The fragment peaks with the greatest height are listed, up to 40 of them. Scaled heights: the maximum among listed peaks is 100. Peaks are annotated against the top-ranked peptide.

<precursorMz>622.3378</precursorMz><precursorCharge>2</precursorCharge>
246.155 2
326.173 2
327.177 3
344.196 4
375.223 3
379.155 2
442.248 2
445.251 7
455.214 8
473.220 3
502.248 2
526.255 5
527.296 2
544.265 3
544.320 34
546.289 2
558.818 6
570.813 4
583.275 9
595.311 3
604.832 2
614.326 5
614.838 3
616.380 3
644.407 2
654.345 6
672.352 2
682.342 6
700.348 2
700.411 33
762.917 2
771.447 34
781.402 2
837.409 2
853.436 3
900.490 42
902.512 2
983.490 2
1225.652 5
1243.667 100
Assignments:
246.155	y2
445.251	y4
544.320	y5
700.411	y7
771.447	y8
900.490	y9
473.220	b3
544.265	b4
700.348	b6
527.296	y5-NH3
326.173	b2-H2O
455.214	b3-H2O
526.255	b4-H2O
583.275	b5-H2O
682.342	b6-H2O
781.402	b7-H2O
853.436	b8-NH3
672.352	a6
1243.667	precursor
Shortlist:
- EK[hydroxyisobutyryl]EAGVVAQAR (0.90)
Calculated mass: 1242.6568 Da
Precursor error: +3.4 ppm
Explained intensity: 83%
Backbone bonds with an ion: 6 of 10
Protein's organism: Mus musculus
Precursor neutral mass: 1242.661 Da
Order not shown by the fragments: E1-K2, G5-V6, A8-Q9, A10-R11

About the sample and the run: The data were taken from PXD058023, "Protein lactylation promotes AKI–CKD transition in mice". The sample was prepared from Mus musculus. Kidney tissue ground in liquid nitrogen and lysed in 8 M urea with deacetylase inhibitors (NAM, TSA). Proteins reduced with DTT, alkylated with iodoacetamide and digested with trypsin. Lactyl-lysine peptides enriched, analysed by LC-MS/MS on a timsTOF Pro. Protein digestion was performed with trypsin. Run on timsTOF Pro. Peaks come from MaxQuant's processed lists, in which most multiply charged fragments are given as 1+.